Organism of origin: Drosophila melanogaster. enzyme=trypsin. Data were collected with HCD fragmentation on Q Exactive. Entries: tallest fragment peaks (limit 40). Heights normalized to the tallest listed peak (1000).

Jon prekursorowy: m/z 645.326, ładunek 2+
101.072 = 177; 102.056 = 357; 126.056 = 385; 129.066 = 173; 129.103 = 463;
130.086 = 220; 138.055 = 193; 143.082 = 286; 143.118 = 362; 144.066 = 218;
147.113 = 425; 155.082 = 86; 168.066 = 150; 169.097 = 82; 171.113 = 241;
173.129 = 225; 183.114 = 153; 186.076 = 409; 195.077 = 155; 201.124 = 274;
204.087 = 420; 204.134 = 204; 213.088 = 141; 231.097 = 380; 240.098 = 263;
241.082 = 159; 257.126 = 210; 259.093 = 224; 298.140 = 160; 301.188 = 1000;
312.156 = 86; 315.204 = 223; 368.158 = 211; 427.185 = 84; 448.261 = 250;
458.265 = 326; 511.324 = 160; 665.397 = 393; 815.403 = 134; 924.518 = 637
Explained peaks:
Imm-Q	101.07
Imm-E	102.06
y1-H2O	129.10
y1-NH3	130.09
y1	147.11
a2	173.13
b2-H2O	183.11
b2	201.12
y2	204.13
y3	301.19
b3-H2O	312.16
y4	448.26
y7-NH3	815.40
Match: VTEQQQQFPGK - 99%
PTMs: none
Molecular formula: C56H88N16O19
Calculated mass: 1288.6412 Da
Bonds covered: 5 of 10
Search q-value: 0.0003
Neutral mass: 1288.637 Da